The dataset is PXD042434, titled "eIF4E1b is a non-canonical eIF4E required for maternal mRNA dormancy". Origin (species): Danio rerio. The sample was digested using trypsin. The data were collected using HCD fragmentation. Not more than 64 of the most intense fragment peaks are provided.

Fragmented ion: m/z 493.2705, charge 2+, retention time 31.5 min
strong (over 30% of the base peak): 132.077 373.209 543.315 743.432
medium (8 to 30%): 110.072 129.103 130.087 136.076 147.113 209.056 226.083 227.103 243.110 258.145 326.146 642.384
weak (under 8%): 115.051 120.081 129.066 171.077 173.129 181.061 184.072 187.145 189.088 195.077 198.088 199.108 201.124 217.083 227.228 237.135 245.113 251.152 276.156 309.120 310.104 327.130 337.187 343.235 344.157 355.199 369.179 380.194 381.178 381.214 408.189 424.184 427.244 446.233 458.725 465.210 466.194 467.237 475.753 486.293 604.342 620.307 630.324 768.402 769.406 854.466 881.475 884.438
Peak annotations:
129.103: y_1-H2O
130.087: y_1-NH3
147.113: y_1
173.129: int(TV-CO)
199.108: int(PE-CO)
201.124: int(TV)
226.083: b_2-NH3
227.103: int(PE)
243.110: b_2
258.145: y_2-H2O
276.156: y_2
326.146: b_3-H2O
327.130: b_3-NH3
344.157: b_3
355.199: y_3-H2O
373.209: y_3
427.244: y_8-H2O²⁺
486.293: y_4
543.315: y_5
642.384: y_6
743.432: y_7
854.466: y_8-NH3
Leading candidate: NQTVGLPEK - firm
Formula: C42H72N12O15
Calculated mass: 984.5240 Da
Backbone bonds with an ion: 7 of 8
Neutral mass: 984.526 Da